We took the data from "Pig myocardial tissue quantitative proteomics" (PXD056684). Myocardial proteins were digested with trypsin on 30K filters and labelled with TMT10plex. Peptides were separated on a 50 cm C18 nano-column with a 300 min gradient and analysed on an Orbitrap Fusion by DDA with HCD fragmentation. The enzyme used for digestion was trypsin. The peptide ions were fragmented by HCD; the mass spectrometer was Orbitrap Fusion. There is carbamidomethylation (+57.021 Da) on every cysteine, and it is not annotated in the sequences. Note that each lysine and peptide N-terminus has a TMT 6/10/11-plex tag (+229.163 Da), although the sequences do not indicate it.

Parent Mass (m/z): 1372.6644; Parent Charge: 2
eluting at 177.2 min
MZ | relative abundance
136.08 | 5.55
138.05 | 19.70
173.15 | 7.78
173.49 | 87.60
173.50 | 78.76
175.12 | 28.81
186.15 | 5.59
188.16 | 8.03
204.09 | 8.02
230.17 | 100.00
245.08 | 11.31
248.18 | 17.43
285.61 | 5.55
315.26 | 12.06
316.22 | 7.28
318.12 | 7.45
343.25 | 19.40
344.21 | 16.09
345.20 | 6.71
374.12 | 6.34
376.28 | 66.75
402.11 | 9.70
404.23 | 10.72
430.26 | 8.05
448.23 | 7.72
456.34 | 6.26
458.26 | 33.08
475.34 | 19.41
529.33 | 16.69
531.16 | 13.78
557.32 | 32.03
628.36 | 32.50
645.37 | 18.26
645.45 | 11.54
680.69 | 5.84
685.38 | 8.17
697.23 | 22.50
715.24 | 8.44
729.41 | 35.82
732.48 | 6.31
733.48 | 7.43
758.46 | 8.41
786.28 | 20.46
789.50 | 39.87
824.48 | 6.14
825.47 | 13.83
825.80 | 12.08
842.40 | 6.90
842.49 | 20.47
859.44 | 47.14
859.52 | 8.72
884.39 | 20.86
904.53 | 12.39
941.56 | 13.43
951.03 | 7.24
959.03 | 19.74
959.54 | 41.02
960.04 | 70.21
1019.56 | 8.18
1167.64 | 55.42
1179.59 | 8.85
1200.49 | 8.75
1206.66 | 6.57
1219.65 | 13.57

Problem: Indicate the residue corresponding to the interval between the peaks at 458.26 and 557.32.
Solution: The peaks are 99.06 apart, matching valine (V) with residue mass 99.07.

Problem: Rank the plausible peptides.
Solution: NNVATLVFNQVDSNDSGEYICR
Confidence: firm

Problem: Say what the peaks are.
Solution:
| m/z | ion |
|---|---|
| 175.12 | y1 |
| 448.23 | y3 |
| 884.39 | y7 |
| 1200.49 | y10 |
| 344.21 | b1 |
| 458.26 | b2 |
| 557.32 | b3 |
| 628.36 | b4 |
| 729.41 | b5 |
| 842.49 | b6 |
| 941.56 | b7 |
| 318.12 | y2-17 |
| 824.48 | b6-18 |
| 825.47 | b6-17 |
| 316.22 | a1 |
| 430.26 | a2 |
| 529.33 | a3 |
| 136.08 | Y immonium |
| 230.17 | cleaved tag |